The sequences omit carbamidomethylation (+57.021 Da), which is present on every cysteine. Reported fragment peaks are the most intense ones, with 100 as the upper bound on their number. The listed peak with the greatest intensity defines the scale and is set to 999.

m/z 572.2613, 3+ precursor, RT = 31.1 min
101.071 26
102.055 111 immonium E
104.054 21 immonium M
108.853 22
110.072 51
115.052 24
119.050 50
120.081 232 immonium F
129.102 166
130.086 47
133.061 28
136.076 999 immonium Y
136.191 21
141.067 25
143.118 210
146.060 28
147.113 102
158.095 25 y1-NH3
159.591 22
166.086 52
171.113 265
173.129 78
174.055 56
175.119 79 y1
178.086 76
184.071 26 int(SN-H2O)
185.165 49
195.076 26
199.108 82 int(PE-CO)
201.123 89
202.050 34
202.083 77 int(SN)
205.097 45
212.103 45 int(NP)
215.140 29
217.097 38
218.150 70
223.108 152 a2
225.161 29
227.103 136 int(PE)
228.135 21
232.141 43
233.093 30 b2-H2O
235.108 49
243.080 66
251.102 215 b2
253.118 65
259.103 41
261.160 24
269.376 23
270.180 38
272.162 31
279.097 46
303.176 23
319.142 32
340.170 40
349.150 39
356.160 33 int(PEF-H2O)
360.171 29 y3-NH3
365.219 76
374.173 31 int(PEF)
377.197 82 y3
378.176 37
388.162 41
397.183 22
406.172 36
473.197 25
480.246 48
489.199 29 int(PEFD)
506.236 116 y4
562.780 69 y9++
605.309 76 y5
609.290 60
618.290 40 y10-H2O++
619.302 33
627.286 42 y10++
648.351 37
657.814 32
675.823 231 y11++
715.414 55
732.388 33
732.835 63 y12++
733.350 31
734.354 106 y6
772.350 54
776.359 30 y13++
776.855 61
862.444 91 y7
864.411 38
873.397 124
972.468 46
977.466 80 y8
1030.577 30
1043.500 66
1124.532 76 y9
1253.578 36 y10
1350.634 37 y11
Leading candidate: YSNPEFDKEVEMAR
Estimated confidence: 99%
Alternatives: none in contention
Modifications: none
Theoretical neutral mass: 1713.7668 Da
Mass error: -2.8 ppm
Residues the ladder does not order: M12-A13

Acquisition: Proteins were cut into peptides with trypsin. Instrument: Q Exactive HF, HCD.